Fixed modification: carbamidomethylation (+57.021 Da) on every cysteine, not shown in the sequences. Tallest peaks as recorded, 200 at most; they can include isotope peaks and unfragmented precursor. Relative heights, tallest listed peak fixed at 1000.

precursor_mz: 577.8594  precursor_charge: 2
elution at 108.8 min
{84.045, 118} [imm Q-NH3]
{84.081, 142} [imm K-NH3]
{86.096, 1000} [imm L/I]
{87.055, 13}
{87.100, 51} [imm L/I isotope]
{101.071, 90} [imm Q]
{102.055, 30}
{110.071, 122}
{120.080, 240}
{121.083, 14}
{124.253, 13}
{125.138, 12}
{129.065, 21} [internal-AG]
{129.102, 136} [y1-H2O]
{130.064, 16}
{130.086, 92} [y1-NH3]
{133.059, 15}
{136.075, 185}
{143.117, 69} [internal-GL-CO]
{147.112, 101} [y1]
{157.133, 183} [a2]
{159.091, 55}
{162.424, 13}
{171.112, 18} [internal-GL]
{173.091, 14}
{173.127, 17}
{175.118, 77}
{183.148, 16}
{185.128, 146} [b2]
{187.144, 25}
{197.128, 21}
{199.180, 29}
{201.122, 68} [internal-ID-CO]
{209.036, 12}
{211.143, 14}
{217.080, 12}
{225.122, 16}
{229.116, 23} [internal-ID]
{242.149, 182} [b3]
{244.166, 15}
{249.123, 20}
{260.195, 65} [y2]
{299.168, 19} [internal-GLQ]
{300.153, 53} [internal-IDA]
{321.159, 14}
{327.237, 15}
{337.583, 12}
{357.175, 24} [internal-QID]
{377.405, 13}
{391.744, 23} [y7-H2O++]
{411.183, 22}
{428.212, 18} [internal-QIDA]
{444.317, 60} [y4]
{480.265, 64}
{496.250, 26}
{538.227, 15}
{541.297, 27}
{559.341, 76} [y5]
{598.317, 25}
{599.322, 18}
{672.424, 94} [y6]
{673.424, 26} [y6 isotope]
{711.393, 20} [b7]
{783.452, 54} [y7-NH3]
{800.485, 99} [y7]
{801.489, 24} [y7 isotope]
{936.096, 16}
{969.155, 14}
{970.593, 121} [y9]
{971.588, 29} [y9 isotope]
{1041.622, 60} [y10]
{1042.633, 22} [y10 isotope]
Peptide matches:
#1 IAGLQIDAILK (very strong)
Elemental formula: C53H95N13O15
Error: -2.4 ppm
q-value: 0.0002
Protein match: Uncharacterized protein (MEDL_47413, A0A8S3TMD1)
Residues: 110-120
Precursor neutral mass: 1153.704 Da
Residues whose order the peaks leave open: A8-I9

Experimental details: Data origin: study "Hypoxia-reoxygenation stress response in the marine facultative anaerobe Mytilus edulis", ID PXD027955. Organism of origin: Mytilus edulis. Sample conditions: material: digestive gland mitochondria; extract: phosphoprotein enrichment; treatment: hypoxia-reoxygenation (10 min anoxia, 15 min reoxygenation). Proteolysis: trypsin. Recorded on Q Exactive.